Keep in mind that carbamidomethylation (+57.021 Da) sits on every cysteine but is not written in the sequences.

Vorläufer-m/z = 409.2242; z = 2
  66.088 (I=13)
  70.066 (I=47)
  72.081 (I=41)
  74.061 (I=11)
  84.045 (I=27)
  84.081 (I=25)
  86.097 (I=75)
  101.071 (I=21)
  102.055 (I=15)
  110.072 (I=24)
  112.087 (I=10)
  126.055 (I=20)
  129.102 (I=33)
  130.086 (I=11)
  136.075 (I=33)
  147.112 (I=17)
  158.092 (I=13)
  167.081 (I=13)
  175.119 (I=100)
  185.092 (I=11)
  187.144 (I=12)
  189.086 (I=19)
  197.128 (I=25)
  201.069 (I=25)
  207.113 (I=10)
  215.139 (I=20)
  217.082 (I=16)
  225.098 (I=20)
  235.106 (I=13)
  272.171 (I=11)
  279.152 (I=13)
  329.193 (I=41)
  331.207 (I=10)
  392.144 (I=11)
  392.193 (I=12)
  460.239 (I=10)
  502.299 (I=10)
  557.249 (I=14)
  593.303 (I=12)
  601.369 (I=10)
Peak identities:
y1: 175.119
immonium L/I: 86.097
immonium V: 72.081
immonium E-H2O: 84.045
a2: 189.086
b2: 217.082
immonium E: 102.055
y1-NH3: 158.092
y4: 502.299
y5: 601.369
immonium R-NH3: 112.087
Candidate: SEVLDVR
Probability correct: 30%
Other possibilities: SEVLGGQK (25%)
More than one peptide fits the precursor and some of the fragments.

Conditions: Biological source: Mus musculus. Sample details: strain: Pkd1 flox/flox; Pax8rtTA; TetOCre; material: primary kidney cell culture; extract: anti-Anks3 immunoprecipitate, 75 kDa gel band. Digestion was done with trypsin. Mass spectrometer: Q Exactive Plus.